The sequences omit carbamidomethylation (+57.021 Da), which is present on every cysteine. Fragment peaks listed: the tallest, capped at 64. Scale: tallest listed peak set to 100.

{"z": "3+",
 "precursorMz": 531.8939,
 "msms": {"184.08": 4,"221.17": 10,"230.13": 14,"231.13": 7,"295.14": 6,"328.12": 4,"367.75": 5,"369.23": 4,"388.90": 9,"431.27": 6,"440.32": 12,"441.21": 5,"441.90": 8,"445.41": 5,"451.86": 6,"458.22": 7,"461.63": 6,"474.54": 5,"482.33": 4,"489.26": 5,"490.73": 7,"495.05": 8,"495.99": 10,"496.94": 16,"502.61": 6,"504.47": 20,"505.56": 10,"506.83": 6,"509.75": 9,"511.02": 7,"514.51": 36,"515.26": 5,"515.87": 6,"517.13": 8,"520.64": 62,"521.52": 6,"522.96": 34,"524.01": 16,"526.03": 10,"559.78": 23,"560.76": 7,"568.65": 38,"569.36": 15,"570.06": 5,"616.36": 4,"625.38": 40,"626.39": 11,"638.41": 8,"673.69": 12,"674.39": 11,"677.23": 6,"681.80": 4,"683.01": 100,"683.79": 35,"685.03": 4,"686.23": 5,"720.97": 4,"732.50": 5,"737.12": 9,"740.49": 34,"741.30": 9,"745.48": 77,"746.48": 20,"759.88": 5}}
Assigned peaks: 514.51 = y4; 677.23 = y5; 504.47 = y8++; 568.65 = y9++; 625.38 = y10++; 683.01 = y11++; 740.49 = y12++; 230.13 = b2; 458.22 = b4; 559.78 = y9-H2O++; 328.12 = b3-NH3; 440.32 = y7++ or b4-H2O; 526.03 = precursor-H2O+++
Ranked matches:
1. NDDIEQSDYHTEK (prob. 0.99)
Modifications: none
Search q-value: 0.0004
Protein: Uncharacterized protein (KP509_07G019100, A0A8T2UCG8)
Species: Ceratopteris richardii
Residues whose order the peaks leave open: Q6-D8, H10-K13

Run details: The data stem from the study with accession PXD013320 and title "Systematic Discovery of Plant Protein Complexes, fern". Species: Ceratopteris richardii. Conditions of this sample: run type: fraction series; material: frond extract; extract: native extract, size exclusion chromatography. Peptides were generated by digestion with trypsin. The spectra were recorded on Orbitrap Fusion. Fragment m/z values are accurate only to about 0.5.